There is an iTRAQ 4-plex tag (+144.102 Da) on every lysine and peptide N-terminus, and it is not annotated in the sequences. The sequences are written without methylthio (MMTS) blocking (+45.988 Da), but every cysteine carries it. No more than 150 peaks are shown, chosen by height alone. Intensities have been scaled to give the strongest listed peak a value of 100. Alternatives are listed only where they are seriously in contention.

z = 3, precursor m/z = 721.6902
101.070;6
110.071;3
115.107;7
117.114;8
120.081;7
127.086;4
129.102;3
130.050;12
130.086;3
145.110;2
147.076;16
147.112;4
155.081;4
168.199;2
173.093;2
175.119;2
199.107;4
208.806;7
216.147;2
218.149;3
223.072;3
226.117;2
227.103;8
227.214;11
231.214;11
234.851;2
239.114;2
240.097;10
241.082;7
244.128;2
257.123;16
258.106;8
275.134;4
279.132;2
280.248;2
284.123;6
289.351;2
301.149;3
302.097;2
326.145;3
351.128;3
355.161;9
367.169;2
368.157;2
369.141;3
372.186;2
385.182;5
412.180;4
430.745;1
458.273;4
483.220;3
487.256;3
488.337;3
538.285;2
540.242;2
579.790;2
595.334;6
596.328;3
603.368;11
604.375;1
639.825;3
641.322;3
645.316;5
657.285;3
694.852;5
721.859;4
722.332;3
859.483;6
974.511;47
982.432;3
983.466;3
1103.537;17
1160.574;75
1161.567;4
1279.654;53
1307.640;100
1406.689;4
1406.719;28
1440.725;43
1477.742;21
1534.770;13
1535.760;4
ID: AKDQQDEGFVAGPEQQQ - 99%
Elemental formula: C86[13C]6H143N25[15N]2O33; Precursor mass error: +0.2 ppm; Bond coverage: 12 of 16; Precursor neutral mass: 2162.049 Da; Peptide ends: one end was not made by the enzyme; Residues whose order the peaks leave open: E7-G8, P13-Q15
Assigned peaks: 101.070 = imm. Q, 115.107 = tag reporter, 117.114 = tag reporter, 120.081 = imm. F, 127.086 = int GP-CO, 130.050 = y1-NH3, 145.110 = tag ion, 147.076 = y1, 155.081 = int GP, 199.107 = int PE-CO, 216.147 = b1, 226.117 = int AGP, 227.103 = int PE, 257.123 = y2-H2O, 258.106 = y2-NH3, 275.134 = y2, 284.123 = int GPE, 302.097 = int DEG, 355.161 = int PEQ, 385.182 = y3-H2O, 412.180 = int GPEQ, 483.220 = int PEQQ, 488.337 = b2, 603.368 = b3, 604.375 = b3 iso1, 645.316 = b9-H2O++, 694.852 = b10-H2O++, 859.483 = b5, 974.511 = b6, 1160.574 = b8, 1279.654 = a9, 1307.640 = b9, 1406.719 = b10, 1477.742 = b11, 1534.770 = b12

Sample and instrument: Species listed for the study: Triticum aestivum and Triticum turgidum subsp. durum. Sample details: material: wholemeal flour (grain); extract: total extractable protein (50% 1-propanol, Tris-HCl, DTT), tryptic peptides; itraq mix: control cultivar (114, 116) and ATI-silenced line (115, 117). For digestion, trypsin was used. Spectrometer: Q Exactive HF.